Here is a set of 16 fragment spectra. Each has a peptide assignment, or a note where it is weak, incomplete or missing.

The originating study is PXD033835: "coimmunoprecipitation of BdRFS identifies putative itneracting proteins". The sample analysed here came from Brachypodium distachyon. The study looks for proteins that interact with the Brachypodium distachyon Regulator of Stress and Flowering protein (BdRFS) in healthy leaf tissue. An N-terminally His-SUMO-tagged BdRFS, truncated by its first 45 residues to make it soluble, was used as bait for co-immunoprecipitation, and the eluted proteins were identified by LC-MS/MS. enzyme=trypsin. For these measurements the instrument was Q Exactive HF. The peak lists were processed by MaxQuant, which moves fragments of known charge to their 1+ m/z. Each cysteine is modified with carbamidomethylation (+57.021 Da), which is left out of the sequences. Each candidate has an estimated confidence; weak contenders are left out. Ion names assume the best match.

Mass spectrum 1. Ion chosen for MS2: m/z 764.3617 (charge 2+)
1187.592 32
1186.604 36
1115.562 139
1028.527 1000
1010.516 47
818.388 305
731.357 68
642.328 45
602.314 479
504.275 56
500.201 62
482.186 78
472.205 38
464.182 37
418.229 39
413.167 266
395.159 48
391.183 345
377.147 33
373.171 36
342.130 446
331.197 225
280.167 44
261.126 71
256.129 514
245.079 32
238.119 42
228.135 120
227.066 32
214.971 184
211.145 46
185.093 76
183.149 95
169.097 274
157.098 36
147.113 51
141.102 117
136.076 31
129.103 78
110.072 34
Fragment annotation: y1-H2O (129.103), internal PA-CO (141.102), y1 (147.113), internal SP-CO (157.098), internal PA (169.097), internal PI-CO (183.149), internal SP (185.093), internal PI (211.145), b2-H2O (227.066), internal PAS-H2O (238.119), b2 (245.079), internal PAS (256.129), y3 (331.197), b3 (342.130), b4-H2O (395.159), b4 (413.167), y4 (418.229), a5 (472.205), b5-H2O (482.186), b5 (500.201), y6 (602.314), y13(2+) (642.328), y7 (731.357), y8 (818.388), y10-H2O (1010.516), y10 (1028.527), y11 (1115.562), y12 (1186.604)
Interpretation: (fo)-SEPASPISEPSSPSK
Certainty: low, 45%
Close rivals: S(fo)EPASPISEPSSPSK [low, 45%]
Positional isomers that this scan does not fully resolve.

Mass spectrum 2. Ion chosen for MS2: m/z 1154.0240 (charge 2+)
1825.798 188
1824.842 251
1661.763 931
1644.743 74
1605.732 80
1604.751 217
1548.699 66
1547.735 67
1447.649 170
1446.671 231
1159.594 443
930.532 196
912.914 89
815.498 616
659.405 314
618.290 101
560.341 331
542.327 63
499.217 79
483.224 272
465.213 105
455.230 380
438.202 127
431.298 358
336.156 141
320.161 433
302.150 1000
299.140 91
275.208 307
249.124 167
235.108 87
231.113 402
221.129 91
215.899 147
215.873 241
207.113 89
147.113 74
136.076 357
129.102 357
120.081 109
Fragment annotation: imm F (120.081), y1-H2O (129.102), imm Y (136.076), y1 (147.113), internal AY-CO (207.113), a2 (221.129), b2-H2O (231.113), internal AY (235.108), b2 (249.124), y2 (275.208), b3-H2O (302.150), b3 (320.161), internal TAY (336.156), y4 (431.298), a4 (455.230), b4-H2O (465.213), b4 (483.224), internal TAYY (499.217), y5-H2O (542.327), y5 (560.341), y6 (659.405), y8 (815.498), y19(2+) (912.914), y9 (930.532), y12 (1159.594), y15 (1446.671), y17 (1604.751), y18-NH3 (1644.743), y18 (1661.763), y19 (1824.842)
Interpretation: FTAYYGGTGS(fo)DGGDDGVVEGVKK
Certainty: fairly high, 85%

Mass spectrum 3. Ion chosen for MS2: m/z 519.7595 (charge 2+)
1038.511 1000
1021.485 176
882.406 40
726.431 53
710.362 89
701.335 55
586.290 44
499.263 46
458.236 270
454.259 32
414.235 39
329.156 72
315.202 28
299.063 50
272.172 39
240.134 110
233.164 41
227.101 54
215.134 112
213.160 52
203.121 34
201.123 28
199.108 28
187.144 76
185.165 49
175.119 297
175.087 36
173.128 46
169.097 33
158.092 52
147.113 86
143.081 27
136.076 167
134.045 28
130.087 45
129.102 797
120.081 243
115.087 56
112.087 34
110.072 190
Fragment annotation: imm R-NH3 (112.087), imm Y (136.076), y1-NH3 (158.092), y1 (175.119), b3 (329.156), b5 (499.263), b6 (701.335), y5 (710.362), y7 (882.406), precursor (1038.511)
Interpretation: RGDLGW(ox)YR
Certainty: medium, 75%

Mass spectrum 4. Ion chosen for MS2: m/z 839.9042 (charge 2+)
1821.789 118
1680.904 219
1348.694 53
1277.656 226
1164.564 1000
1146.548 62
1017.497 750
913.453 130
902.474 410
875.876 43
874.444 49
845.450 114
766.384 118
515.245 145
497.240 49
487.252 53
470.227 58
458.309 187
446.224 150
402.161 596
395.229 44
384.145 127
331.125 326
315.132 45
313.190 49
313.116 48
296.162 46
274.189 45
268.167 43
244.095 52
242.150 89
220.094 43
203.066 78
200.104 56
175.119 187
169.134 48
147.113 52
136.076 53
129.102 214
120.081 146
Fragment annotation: imm F (120.081), y1 (175.119), internal QA (200.104), b2 (203.066), internal DQ (244.095), y2 (274.189), b3-H2O (313.116), internal QAL (313.190), internal DQA (315.132), b3 (331.125), b4 (402.161), y4 (458.309), a5 (487.252), b5-H2O (497.240), b5 (515.245), y8 (845.450), y9 (902.474), y10 (1017.497), y11-H2O (1146.548), y11 (1164.564), y12 (1277.656), y13 (1348.694)
Interpretation: SDQALFN(deam)GGSQDALVR
Certainty: high, 99%

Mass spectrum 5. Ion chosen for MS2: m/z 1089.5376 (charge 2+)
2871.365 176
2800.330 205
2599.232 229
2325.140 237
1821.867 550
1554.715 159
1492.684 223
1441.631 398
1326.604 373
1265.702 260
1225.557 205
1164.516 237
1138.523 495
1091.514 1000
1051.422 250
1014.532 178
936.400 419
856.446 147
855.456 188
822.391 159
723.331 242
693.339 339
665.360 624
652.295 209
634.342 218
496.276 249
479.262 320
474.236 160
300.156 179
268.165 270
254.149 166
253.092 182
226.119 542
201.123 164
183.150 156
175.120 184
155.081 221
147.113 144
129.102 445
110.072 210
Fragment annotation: y1 (175.120), b3 (254.149), b5 (474.236), y9 (936.400), y10 (1051.422), y11 (1164.516), y14 (1492.684)
Interpretation: VPGYGVITNIIN(deam)GGLECGMGR
Certainty: fairly high, 90%

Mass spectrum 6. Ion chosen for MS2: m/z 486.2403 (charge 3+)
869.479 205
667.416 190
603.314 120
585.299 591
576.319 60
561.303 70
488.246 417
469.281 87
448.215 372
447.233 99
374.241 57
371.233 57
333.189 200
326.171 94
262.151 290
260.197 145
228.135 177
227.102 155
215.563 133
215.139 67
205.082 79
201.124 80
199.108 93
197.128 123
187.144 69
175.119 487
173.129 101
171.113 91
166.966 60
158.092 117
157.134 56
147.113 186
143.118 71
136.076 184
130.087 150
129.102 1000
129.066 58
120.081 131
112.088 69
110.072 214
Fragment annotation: imm R-NH3 (112.088), imm Y (136.076), y1-NH3 (158.092), y1 (175.119), y2 (262.151), y3 (333.189), b3 (371.233), y4 (448.215), y5 (561.303), b5-H2O (603.314)
Interpretation: KIEYSM(ox)QLN(deam)ASR
Certainty: high, 98%

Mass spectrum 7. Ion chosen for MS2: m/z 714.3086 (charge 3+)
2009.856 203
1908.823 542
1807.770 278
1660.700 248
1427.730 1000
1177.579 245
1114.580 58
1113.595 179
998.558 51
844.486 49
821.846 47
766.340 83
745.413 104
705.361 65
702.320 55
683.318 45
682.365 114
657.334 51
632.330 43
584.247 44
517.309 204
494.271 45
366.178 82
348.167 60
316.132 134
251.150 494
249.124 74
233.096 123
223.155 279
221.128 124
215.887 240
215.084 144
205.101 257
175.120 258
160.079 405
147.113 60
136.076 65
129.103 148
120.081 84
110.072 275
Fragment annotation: imm F (120.081), imm Y (136.076), y1 (175.120), a2 (205.101), b2-H2O (215.084), b2 (233.096), b3-H2O (316.132), y4 (494.271), y5 (657.334), y12(2+) (766.340), y13-H2O(2+) (821.846), y13 (1660.700), y14 (1807.770), y15 (1908.823), y16 (2009.856)
Interpretation: MTTFEES(fo)ERESEYGYVR
Certainty: low, 40%
Close rivals: MTTFEESERES(fo)EYGYVR [low, 40%]
Positional isomers that this scan does not fully resolve.

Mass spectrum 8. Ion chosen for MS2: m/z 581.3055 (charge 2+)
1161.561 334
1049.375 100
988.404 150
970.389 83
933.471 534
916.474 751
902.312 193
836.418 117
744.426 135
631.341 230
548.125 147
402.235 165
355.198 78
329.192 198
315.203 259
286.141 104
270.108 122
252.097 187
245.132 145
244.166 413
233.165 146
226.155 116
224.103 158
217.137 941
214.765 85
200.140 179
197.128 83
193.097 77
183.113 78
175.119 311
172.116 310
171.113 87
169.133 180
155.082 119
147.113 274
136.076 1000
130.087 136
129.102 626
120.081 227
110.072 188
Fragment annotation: y1-H2O (129.102), y1-NH3 (130.087), y1 (147.113), y2-H2O (200.140), a2 (217.137), b2 (245.132), internal LGD (286.141), y3 (315.203), y4 (402.235), y6 (631.341), y7 (744.426), y9 (916.474)
Interpretation: MLGDITQSPAK with an M+1 precursor
Certainty: fairly high, 95%

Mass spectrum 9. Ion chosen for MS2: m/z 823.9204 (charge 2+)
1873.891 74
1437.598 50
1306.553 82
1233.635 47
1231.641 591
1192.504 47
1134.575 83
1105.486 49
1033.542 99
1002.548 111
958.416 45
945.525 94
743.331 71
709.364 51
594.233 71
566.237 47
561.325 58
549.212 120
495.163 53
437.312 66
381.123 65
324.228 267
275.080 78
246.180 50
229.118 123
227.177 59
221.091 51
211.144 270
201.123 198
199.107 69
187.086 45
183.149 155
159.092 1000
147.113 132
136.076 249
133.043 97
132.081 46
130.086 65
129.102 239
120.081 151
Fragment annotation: y1-H2O (129.102), y1-NH3 (130.086), y1 (147.113), imm W (159.092), internal PT (199.107), a2 (201.123), b2 (229.118), y2 (246.180), y5 (561.325), y12(2+) (709.364), y9 (1033.542), y11 (1231.641)
Interpretation: DIWPTTEEISEVVK with an M+1 precursor
Certainty: high, 99%

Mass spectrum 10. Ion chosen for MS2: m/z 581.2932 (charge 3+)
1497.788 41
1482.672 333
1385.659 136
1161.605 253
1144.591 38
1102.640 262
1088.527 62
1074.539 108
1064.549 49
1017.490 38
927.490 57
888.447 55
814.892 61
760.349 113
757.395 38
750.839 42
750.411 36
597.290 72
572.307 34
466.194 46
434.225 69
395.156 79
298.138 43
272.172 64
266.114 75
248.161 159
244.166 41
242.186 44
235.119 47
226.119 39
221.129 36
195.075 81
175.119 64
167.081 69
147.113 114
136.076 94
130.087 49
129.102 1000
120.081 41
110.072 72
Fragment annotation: y1-H2O (129.102), y1-NH3 (130.087), imm Y (136.076), y1 (147.113), b2 (242.186), y2 (248.161), internal PAE (298.138), y4 (434.225), y5 (597.290), y6 (760.349), y14(2+) (814.892), y7 (888.447), y8 (1017.490), y9 (1088.527), y12 (1385.659), y13-H2O (1482.672)
Interpretation: IKS(fo)PAEAEKYYGETK
Certainty: fairly high, 90%

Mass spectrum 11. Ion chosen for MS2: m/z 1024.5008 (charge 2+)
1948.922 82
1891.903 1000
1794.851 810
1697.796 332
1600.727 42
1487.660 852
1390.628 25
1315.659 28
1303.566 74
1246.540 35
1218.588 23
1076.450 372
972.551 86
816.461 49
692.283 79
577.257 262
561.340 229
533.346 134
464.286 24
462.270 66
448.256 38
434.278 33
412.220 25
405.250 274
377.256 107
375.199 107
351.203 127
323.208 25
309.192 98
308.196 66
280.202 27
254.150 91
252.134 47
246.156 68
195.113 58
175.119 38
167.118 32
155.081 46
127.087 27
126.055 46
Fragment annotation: internal GP-CO (127.087), internal GP (155.081), internal PP-CO (167.118), y1 (175.119), internal PP (195.113), y2 (246.156), internal GPP (252.134), b3 (254.150), internal PPL (308.196), a4 (323.208), b4 (351.203), y3 (375.199), internal PPPL (405.250), internal PSGGL (412.220), b5 (448.256), a6 (533.346), b6 (561.340), y5 (577.257), y6 (692.283), b11 (972.551), y10 (1076.450), y13 (1303.566), y15 (1487.660), y17 (1697.796), y18 (1794.851), y19 (1891.903), y20 (1948.922)
Interpretation: VGPPPLPSGGLPGTEN(deam)SDEAR
Certainty: high, 99%

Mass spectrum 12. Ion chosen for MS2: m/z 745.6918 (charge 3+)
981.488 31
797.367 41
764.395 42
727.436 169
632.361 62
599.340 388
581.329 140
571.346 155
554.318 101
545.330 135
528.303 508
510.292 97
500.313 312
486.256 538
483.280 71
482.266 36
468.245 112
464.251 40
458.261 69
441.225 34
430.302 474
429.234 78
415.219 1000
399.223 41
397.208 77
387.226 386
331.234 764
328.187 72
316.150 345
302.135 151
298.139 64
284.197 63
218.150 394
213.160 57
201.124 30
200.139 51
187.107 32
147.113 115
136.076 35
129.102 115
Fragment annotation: y1-H2O (129.102), imm Y (136.076), y1 (147.113), y14(2+) (764.395), y7 (797.367), y9 (981.488)
Interpretation: EYDKGNAYAQIAIGTDDVYK with an M+1 precursor
Certainty: very low, 35%

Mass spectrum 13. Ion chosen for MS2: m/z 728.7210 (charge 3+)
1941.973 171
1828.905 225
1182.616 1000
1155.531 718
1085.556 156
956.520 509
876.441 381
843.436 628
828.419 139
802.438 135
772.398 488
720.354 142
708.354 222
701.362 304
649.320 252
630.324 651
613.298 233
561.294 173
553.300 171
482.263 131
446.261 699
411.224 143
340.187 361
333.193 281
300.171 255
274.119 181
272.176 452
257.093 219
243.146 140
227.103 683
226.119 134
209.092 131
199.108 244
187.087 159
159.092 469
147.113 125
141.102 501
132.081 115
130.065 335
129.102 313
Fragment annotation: y1-H2O (129.102), y1 (147.113), b6-NH3 (553.300), y5 (649.320), y6 (720.354), y8 (876.441)
Interpretation: LANLGTQAANLQIGVAPFEEK
Certainty: low, 60%

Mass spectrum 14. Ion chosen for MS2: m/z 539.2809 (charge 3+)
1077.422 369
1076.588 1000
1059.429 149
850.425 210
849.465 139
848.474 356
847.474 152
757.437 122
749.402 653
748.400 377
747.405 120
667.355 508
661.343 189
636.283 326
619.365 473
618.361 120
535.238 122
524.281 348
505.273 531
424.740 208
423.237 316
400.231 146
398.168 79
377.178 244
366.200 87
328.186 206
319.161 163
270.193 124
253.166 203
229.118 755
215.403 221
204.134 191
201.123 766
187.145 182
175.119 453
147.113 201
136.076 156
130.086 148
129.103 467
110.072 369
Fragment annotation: y1-H2O (129.103), y1-NH3 (130.086), y1 (147.113), b3-H2O(2+) (175.119), y2 (204.134), b2-NH3 (253.166), b2 (270.193), y3 (319.161), internal PGQD (398.168), y5 (535.238), y6 (636.283), b6 (667.355), b7-H2O (748.400), b7-NH3 (749.402), b8-H2O (849.465), y8 (850.425)
Interpretation: IRPGQDVTITTDN(deam)GK
Certainty: high, 99%

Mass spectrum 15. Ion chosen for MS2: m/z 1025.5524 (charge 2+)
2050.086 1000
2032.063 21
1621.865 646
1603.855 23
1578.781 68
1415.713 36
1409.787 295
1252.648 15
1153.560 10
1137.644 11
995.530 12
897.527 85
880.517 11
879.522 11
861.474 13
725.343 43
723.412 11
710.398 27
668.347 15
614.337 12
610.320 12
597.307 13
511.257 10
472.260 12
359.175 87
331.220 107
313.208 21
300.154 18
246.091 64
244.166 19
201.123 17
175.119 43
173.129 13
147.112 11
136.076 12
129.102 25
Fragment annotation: a2 (173.129), y1 (175.119), b2 (201.123), y2-H2O (313.208), y2 (331.220), y5-NH3 (597.307), y5 (614.337), y6-NH3 (668.347), y8-H2O (879.522), y8-H2O 13C (880.517), y8 (897.527), y9-NH3 (995.530), y14 (1409.787), y16-H2O (1603.855), y16 (1621.865), precursor (2050.086)
Interpretation: SLIDPDGGALVDLVAPADRR
Certainty: fairly high, 90%

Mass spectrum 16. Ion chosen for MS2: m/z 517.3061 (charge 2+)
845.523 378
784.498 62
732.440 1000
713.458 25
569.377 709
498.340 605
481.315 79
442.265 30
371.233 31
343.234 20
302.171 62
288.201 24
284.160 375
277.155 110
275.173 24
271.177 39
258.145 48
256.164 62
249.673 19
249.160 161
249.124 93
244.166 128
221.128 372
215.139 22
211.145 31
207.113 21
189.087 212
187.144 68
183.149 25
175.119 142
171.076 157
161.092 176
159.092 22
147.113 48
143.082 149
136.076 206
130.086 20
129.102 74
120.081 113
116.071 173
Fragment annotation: imm Y (136.076), a2 (161.092), b2-H2O (171.076), y1 (175.119), internal PL-CO (183.149), internal TL-CO (187.144), b2 (189.087), internal PL (211.145), internal TL (215.139), internal LY-CO (249.160), y4(2+) (249.673), y2-NH3 (271.177), internal LY (277.155), b3-H2O (284.160), y2 (288.201), b3 (302.171), y4-NH3 (481.315), y4 (498.340), y5 (569.377), y6 (732.440), y7 (845.523)
Interpretation: STLYAPLIR
Certainty: high, 99%